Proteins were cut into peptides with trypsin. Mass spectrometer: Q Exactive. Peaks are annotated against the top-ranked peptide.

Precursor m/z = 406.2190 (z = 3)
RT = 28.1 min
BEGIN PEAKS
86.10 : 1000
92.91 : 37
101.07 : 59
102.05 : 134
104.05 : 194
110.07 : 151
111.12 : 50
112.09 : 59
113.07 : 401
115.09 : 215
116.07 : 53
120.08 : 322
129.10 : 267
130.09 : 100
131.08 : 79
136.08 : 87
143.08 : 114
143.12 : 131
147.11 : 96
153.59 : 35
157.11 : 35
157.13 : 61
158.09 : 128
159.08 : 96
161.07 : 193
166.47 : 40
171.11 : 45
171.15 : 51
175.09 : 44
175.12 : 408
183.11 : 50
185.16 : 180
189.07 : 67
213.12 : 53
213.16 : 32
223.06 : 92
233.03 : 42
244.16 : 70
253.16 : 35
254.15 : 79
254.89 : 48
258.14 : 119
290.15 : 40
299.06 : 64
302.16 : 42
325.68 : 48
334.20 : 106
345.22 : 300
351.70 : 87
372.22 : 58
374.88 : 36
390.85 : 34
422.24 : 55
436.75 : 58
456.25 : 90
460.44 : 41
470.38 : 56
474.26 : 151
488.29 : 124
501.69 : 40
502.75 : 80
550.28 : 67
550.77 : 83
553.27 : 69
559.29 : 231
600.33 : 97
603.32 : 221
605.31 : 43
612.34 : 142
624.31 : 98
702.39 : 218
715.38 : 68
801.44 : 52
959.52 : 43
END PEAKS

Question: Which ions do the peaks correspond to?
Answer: 86.10 (L/I immonium); 102.05 (E immonium); 104.05 (M immonium); 112.09 (R-NH3 immonium); 157.11 (y(1)-H2O+); 158.09 (y(1)-NH3+); 175.12 (y(1)+); 185.16 (a(2)+); 213.16 (b(2)+); 345.22 (y(3)+); 456.25 (y(4)-H2O+); 474.26 (y(4)+); 502.75 (y(8)++); 550.28 (y(9)-H2O++); 550.77 (y(9)-NH3++); 559.29 (y(9)++); 605.31 (y(5)+); 612.34 (b(5)+)

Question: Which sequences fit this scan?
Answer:
* VLRENMEGLR - secure, 99%
Another precursor seems to contribute: AALSAVVDNAKR/3 at m/z 405.56, with 143.08 (b(2)+); 488.29 (y(4)+); 603.32 (y(5)+); 702.39 (y(6)+); 959.52 (y(9)+)